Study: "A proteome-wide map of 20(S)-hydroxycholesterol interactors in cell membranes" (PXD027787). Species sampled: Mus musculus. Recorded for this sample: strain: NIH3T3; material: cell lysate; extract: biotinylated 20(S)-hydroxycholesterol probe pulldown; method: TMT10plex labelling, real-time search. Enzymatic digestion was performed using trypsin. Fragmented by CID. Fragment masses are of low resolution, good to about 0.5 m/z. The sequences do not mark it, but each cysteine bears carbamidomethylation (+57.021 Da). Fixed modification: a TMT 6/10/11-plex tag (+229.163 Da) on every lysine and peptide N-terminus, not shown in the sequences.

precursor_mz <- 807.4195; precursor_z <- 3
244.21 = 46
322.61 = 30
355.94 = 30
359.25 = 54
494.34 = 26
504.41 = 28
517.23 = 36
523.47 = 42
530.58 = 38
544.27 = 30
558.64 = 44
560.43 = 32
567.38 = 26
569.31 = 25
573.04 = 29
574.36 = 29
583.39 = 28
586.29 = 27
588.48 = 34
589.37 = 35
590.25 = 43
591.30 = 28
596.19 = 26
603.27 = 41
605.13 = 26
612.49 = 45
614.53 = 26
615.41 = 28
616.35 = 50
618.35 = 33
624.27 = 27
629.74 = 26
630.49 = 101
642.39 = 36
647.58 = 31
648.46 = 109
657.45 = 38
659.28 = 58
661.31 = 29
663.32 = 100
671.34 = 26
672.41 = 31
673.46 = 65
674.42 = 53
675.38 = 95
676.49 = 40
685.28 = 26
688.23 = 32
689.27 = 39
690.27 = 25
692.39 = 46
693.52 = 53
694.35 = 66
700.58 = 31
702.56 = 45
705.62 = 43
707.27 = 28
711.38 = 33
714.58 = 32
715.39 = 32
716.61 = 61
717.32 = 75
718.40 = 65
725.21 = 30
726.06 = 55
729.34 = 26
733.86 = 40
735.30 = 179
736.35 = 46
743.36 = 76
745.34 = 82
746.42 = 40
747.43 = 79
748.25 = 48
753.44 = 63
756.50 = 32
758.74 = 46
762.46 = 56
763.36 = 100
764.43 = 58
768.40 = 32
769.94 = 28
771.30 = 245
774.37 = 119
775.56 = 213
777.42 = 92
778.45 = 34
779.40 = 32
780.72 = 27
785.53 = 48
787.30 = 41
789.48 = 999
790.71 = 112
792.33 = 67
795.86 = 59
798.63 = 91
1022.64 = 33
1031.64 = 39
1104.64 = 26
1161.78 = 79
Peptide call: no confident match
Observed mass: 2419.237 Da